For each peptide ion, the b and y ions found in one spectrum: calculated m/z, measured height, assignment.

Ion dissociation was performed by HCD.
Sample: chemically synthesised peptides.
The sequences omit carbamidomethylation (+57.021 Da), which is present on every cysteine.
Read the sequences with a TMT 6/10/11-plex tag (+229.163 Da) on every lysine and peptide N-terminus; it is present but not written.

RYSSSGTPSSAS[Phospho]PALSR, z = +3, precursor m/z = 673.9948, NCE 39
175.119(0.48) y1
193.639(0.04) b1^2+
262.151(0.21) y2
272.166(0.09) y5^2+
275.171(0.02) b2^2+
318.687(0.02) b3^2+
362.203(0.03) b4^2+
375.235(0.13) y3
386.271(0.08) b1
405.719(0.06) b5^2+
434.230(0.27) b6^2+
446.272(0.10) y4
484.754(0.35) b7^2+
526.742(0.03) y10^2+
533.280(0.07) b8^2+
543.325(1.00) y5
576.796(0.20) b9^2+
620.312(0.13) b10^2+
655.831(0.05) b11^2+
810.431(0.05) b5
867.452(0.15) b6
968.500(0.16) b7

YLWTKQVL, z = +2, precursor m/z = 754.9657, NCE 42
132.102(0.02) y1
231.170(0.10) y2
393.234(1.00) b1
506.318(0.68) b2
575.855(0.18) b5^2+
639.884(0.20) b6^2+
689.418(0.04) b7^2+
692.397(0.26) b3
716.487(0.16) y4
793.445(0.15) b4
817.534(0.15) y5
1003.614(0.11) y6
1116.698(0.06) y7

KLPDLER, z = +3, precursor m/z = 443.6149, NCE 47
175.119(1.00) y1
294.218(0.28) b1^2+
304.162(0.09) y2
350.760(0.21) b2^2+
399.286(0.01) b3^2+
417.246(0.64) y3
456.800(0.53) b4^2+
532.273(0.06) y4
629.325(0.15) y5
742.409(0.05) y6

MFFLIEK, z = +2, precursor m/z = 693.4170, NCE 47
361.211(1.00) b1
376.276(0.45) y1
505.318(0.30) y2
508.279(0.79) b2
618.402(0.15) y3
655.348(0.59) b3
731.486(0.07) y4
768.432(0.22) b4
878.555(0.03) y5
881.516(0.02) b5
1010.558(0.01) b6
1025.623(0.01) y6

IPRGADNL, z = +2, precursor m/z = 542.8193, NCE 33
132.102(0.01) y1
246.145(0.02) y2
327.218(0.01) b4^2+
343.254(0.18) b1
362.737(0.01) b5^2+
420.250(1.00) b6^2+
477.272(0.10) b7^2+
742.384(0.09) y7

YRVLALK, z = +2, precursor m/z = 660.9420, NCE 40
376.276(1.00) y1
393.234(0.31) b1
464.829(0.14) y6^2+
489.360(0.39) y2
549.335(0.47) b2
560.397(0.48) y3
648.403(0.12) b3
673.481(0.49) y4
761.487(0.12) b4
772.549(0.43) y5
832.524(0.30) b5
945.608(0.36) b6

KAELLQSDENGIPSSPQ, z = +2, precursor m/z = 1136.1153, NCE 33
147.076(0.09) y1
244.129(1.00) y2
331.161(0.24) y3
418.193(0.01) y4
515.246(0.67) y5
587.428(0.06) b1
628.330(0.02) y6
658.465(0.03) b2
672.400(0.17) b8^2+
736.922(0.10) b9^2+
787.508(0.07) b3
793.943(0.19) b10^2+
822.454(0.85) b11^2+
878.996(0.36) b12^2+
900.592(0.07) b4
927.522(0.02) b13^2+
971.038(0.02) b14^2+
1013.676(0.08) b5
1141.734(0.08) b6
1228.767(0.02) b7
1343.793(0.08) b8
1472.836(0.02) b9
1586.879(0.02) b10
1643.901(0.07) b11
1756.984(0.09) b12

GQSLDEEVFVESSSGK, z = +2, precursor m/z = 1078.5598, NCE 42
287.192(0.41) b1
376.276(0.35) y1
415.250(0.57) b2
433.297(0.31) y2
502.282(0.54) b3
520.329(0.24) y3
607.361(0.20) y4
615.366(0.20) b4
694.393(0.30) y5
730.393(1.00) b5
823.436(0.17) y6
859.436(0.39) b6
922.504(0.10) y7
988.478(0.65) b7
1087.547(0.22) b8
1168.641(0.03) y9
1234.615(0.09) b9
1426.726(0.02) y11

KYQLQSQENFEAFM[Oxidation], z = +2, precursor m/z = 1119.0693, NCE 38
166.053(1.00) y1
313.122(0.71) y2
384.159(0.08) y3
587.428(0.56) b1
660.270(0.01) y5
667.895(0.37) b7^2+
732.417(0.51) b8^2+
750.491(0.20) b2
789.438(0.62) b9^2+
862.972(0.13) b10^2+
878.550(0.37) b3
927.494(0.13) b11^2+
963.012(0.03) b12^2+
991.634(0.22) b4
1119.693(0.24) b5
1206.725(0.09) b6
1334.783(0.06) b7
1463.826(0.03) b8
1577.869(0.03) b9

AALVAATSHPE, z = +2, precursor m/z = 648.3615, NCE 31
245.113(1.00) y2
301.207(0.05) b1
372.244(0.05) b2
382.172(0.13) y3
469.204(0.04) y4
485.328(0.09) b3
526.309(0.52) b9^2+
570.252(0.03) y5
574.835(0.03) b10^2+
584.397(0.15) b4
641.289(0.02) y6
655.434(0.18) b5
712.326(0.03) y7
726.471(0.16) b6
811.394(0.01) y8
827.519(0.18) b7
914.551(0.29) b8
924.479(0.01) y9
995.516(0.01) y10
1051.610(0.08) b9